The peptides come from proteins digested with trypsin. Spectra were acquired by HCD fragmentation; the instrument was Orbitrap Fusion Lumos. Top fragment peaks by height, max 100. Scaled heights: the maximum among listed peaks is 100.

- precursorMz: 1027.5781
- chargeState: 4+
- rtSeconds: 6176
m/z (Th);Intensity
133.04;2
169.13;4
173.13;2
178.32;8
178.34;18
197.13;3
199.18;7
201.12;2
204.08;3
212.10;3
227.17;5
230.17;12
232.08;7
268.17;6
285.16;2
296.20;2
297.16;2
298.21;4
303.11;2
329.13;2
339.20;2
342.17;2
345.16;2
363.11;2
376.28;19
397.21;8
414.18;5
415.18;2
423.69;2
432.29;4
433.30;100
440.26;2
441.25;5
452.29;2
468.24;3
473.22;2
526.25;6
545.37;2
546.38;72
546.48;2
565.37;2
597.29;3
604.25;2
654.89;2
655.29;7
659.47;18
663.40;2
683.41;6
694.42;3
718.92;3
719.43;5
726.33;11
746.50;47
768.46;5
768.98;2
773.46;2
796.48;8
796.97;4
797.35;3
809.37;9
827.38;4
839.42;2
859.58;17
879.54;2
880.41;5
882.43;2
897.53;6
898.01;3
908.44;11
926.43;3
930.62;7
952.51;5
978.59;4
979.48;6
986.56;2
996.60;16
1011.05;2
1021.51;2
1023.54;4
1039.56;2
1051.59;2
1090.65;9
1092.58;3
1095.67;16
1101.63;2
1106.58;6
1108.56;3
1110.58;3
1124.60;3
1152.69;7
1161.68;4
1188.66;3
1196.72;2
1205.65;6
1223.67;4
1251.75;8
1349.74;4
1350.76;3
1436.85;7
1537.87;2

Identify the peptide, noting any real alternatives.
LIAPVAEEEATVPNNK[TMT6plex]ITVVGVGQVGMAC[Carbamidomethyl]AISILGK[TMT6plex] - confident, 99%

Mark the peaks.
133.04	immonium C(cam)
169.13	internal-PV-CO
173.13	internal-TV-CO
197.13	internal-PV
199.18	a2
201.12	internal-TV
204.08	internal-AC[Carbamidomethyl]-CO
212.10	internal-PN
227.17	b2
230.17	whole tag
232.08	internal-AC[Carbamidomethyl]
268.17	internal-APV
285.16	internal-VGQ
298.21	b3
303.11	internal-AC[Carbamidomethyl]A
339.20	internal-APVA
345.16	internal-C[Carbamidomethyl]AI
376.28	y1
397.21	internal-PVAE
433.30	y2
526.25	internal-PVAEE
546.38	y3
565.37	b6
655.29	internal-PVAEEE
659.47	y4
694.42	b7
746.50	y5
796.48	internal-PNNK[TMT6plex]I
859.58	y6
897.53	internal-PNNK[TMT6plex]IT
930.62	y7
1023.54	b10
1051.59	b18-H2O 2+
1090.65	y8
1101.63	y20 2+
1106.58	b11-H2O
1161.68	y9
1205.65	b12-H2O
1349.74	y11